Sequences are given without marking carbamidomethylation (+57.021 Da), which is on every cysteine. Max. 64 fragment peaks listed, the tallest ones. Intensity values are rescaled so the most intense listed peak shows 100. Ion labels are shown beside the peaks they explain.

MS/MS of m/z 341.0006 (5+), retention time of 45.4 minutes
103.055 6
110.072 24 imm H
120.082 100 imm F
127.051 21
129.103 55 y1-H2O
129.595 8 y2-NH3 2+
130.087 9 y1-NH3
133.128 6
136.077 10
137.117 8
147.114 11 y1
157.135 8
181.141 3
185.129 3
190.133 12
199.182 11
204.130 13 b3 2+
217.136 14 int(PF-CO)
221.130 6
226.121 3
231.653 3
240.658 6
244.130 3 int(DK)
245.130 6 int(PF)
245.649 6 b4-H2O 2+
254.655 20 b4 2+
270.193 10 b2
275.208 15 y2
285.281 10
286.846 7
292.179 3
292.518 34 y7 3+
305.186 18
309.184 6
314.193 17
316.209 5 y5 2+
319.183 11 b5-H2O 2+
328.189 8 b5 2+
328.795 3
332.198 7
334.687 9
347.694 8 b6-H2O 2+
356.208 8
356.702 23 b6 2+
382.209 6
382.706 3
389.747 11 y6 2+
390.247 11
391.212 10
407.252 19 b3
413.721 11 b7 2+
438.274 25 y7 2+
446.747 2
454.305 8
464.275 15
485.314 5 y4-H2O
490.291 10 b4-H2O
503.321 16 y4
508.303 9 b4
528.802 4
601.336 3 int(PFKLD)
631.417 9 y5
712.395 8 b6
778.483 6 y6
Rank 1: RLHTFGNPFKLDKK - 99%
Modified residues: none
Calculated monoisotopic mass: 1699.9522 Da
Explained intensity: 67%
Bond coverage: 11 of 13
Taxon: Homo sapiens
Order taken from the database: R1-L2, L11-D12

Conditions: The sample was obtained from Homo sapiens. Proteolysis: trypsin. Fragmentation used: HCD.